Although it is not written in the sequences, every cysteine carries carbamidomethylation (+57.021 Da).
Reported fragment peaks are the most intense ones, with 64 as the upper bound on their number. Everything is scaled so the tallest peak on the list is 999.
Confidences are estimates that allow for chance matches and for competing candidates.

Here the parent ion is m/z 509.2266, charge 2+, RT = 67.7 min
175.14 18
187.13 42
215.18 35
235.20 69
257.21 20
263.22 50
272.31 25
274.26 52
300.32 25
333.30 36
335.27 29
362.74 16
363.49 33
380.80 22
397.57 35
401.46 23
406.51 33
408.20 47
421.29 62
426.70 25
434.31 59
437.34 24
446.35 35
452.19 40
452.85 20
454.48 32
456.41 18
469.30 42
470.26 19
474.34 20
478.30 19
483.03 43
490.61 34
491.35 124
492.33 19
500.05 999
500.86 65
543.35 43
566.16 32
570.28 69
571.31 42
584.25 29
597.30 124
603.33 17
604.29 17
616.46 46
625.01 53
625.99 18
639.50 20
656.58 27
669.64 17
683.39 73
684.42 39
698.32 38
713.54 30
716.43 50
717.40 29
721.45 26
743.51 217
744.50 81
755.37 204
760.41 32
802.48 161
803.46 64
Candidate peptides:
1. DFGTYVCR (0.99)
Molecular formula: C44H64N12O14S
Calculated monoisotopic mass: 1016.4386 Da
Precursor error: +0.1 ppm
Share of listed intensity explained: 45%
Bond coverage: 5 of 7
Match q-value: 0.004
From protein: Basigin (CGI_10013707, K1Q7U7)
Residues: 441-448
Taxon: Magallana gigas
Measured neutral mass: 1016.439 Da
Cleavage: one end was not made by the enzyme
Fragment assignments:
* 335.27 = y2 +CR
* 434.31 = y3 +V
* 597.30 = y4 +Y
* 698.32 = y5 +T
* 755.37 = y6 +G
* 263.22 = b2 +DF
* 421.29 = b4 +GT
* 584.25 = b5 +Y
* 683.39 = b6 +V
* 235.20 = a2
* 500.05 = parent-H2O^2+
* 684.42 = b6 13C

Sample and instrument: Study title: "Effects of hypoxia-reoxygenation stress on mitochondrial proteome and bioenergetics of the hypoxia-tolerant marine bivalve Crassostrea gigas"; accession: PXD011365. This sample is of Magallana gigas origin. Sample details: material: gill mitochondria; extract: phosphoprotein-enriched mitochondrial proteins. Peptides were generated by digestion with trypsin. Ion dissociation was performed by CID. Expect fragment mass errors of up to 0.5 m/z.